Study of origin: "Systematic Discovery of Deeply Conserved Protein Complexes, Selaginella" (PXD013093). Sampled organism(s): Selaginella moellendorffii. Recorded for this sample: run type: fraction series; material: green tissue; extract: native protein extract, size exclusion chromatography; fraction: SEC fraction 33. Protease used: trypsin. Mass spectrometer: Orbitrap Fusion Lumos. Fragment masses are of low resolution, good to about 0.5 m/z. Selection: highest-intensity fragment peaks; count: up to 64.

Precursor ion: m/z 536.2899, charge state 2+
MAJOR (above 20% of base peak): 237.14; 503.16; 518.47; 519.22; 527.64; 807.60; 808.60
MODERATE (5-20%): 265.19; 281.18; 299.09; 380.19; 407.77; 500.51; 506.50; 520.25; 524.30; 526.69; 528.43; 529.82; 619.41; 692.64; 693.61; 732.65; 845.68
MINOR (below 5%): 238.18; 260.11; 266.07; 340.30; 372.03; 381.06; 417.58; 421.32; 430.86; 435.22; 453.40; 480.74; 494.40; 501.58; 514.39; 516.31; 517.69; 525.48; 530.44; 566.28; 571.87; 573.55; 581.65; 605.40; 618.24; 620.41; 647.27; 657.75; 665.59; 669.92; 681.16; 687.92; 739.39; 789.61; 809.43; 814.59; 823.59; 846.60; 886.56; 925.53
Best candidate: TYDSVVFLK
Chance of being right: 99%
Modifications: none
Elemental formula: C51H78N10O15
Calculated monoisotopic mass: 1070.5648 Da
Mass error: +0.4 ppm
Backbone bonds with an ion: 6 of 8
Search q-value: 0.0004
Order not shown by the fragments: T1-Y2, F7-L8
Interpreted peaks: 237.14 is a2, 265.19 is b2, 380.19 is b3, 381.06 is b3 isotope, 506.50 is y4, 527.64 is p-H2O²⁺, 566.28 is b5, 605.40 is y5, 665.59 is b6, 692.64 is y6, 693.61 is y6 isotope, 789.61 is y7-H2O, 807.60 is y7, 808.60 is y7 isotope, 925.53 is b8